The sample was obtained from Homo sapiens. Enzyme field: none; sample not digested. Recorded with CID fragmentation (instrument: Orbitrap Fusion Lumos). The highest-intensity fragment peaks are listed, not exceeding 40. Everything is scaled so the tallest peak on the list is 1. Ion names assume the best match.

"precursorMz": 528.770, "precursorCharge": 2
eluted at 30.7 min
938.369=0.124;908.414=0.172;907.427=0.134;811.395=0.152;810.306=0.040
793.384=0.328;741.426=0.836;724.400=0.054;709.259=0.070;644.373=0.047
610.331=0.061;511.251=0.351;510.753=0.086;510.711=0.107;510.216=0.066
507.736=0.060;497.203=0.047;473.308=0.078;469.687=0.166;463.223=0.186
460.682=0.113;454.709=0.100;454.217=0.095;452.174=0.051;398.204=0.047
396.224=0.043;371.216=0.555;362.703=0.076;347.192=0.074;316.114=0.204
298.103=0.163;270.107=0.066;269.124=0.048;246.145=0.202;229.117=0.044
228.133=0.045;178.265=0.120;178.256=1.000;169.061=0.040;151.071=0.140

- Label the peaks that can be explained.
  y2 (246.15) | y4 (473.31) | y6 (644.37) | y7 (741.43) | y7++ (371.22) | b3 (316.11) | b8 (811.40) | b9++ (463.22) | y2-H2O (228.13) | y2-NH3 (229.12) | y7-NH3 (724.40) | y7-NH3++ (362.70) | b2-H2O (169.06) | b3-H2O (298.10) | b5-H2O (452.17) | b8-H2O (793.38) | b9-H2O (907.43) | b9-NH3 (908.41) | b9-H2O++ (454.22) | b9-NH3++ (454.71) | internal-PGN (269.12) | internal-PGNKVN (610.33)

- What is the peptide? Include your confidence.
  EGEPGNKVNL
Match confidence: 0.99